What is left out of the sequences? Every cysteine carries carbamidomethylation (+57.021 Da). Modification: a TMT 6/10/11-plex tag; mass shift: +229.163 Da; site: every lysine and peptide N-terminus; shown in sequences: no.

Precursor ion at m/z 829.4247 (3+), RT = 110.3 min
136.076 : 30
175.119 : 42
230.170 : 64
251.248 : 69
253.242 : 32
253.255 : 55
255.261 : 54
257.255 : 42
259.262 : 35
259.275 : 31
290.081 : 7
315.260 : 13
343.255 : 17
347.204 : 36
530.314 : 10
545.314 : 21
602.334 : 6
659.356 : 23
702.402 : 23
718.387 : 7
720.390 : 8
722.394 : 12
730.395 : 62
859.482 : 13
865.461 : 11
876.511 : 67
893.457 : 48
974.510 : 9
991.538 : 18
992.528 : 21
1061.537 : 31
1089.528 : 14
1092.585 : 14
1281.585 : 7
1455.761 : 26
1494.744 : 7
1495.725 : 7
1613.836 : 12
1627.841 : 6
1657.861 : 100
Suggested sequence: LSDGGAYVCEITN(deam)GKDTAR
Est. probability: 99%
Precursor error: -0.1 ppm; Order not shown by the fragments: S2-D3, C9-I11, G14-D16, T17-A18
Explained peaks:
| m/z | ion |
|---|---|
| 175.12 | y1 |
| 347.20 | y3 |
| 876.51 | y6 |
| 991.54 | y7 |
| 1092.59 | y8 |
| 1494.74 | y11 |
| 343.26 | b1 |
| 545.31 | b3 |
| 602.33 | b4 |
| 659.36 | b5 |
| 730.40 | b6 |
| 893.46 | b7 |
| 992.53 | b8 |
| 1495.73 | b12 |
| 859.48 | y6-17 |
| 974.51 | b8-18 |
| 1061.54 | b16-18(2+) |
| 315.26 | a1 |
| 702.40 | a6 |
| 865.46 | a7 |
| 290.08 | int CE |
| 530.31 | int N(deam)GK |
| 136.08 | immonium Y |
| 230.17 | tag ion |

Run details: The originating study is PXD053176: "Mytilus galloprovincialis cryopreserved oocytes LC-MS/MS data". The sample derives from Mytilus galloprovincialis. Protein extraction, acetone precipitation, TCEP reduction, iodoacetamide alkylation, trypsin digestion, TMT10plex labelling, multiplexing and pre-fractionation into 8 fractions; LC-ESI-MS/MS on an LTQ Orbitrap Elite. Digestion: trypsin. The experiment used LTQ Orbitrap Elite as its mass spectrometer.